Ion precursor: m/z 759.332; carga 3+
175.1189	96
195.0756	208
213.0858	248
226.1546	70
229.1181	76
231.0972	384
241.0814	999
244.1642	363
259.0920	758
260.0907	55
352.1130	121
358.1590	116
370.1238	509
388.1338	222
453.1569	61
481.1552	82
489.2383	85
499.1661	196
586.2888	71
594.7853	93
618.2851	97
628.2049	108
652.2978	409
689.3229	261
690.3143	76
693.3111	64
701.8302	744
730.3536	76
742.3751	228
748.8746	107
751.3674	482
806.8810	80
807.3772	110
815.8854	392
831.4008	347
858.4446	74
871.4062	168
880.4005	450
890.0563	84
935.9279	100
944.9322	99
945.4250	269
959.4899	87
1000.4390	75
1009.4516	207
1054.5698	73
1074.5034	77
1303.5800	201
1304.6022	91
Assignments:
int EV 229.1181
a2 231.0972
b2-18 241.0814
b2 259.0920
int EEV 358.1590
b3-18 370.1238
b3 388.1338
y5 489.2383
b4-18 499.1661
y12^2 594.7853
y6 618.2851
b5-18 628.2049
y13^2 652.2978
y7 689.3229
y14-17^2 693.3111
y14^2 701.8302
y15^2 751.3674
y16-18^2 806.8810
y16-17^2 807.3772
y16^2 815.8854
y9 831.4008
y17-18^2 871.4062
y17^2 880.4005
y18-18^2 935.9279
y18^2 944.9322
y10 959.4899
y19-18^2 1000.4390
y19^2 1009.4516
y11 1074.5034
y13 1303.5800
Candidate: EEEEEEVVDNDKAAAENGNGK - 0.99
PTMs: none | Elemental formula: C90H142N26O43 | Theoretical neutral mass: 2274.9724 Da | Share of listed intensity explained: 77% | Protein: Uncharacterized protein (100116369, A0A7M7LLB1) | Residues whose order the peaks leave open: N17-K21

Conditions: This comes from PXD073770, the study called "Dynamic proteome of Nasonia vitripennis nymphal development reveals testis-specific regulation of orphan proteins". The sample was prepared from Nasonia vitripennis. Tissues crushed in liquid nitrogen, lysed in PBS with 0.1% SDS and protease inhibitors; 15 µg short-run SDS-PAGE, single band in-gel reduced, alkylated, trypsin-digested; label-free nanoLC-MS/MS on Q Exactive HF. Digestion of the proteins employed trypsin. The experiment used Q Exactive HF as its mass spectrometer.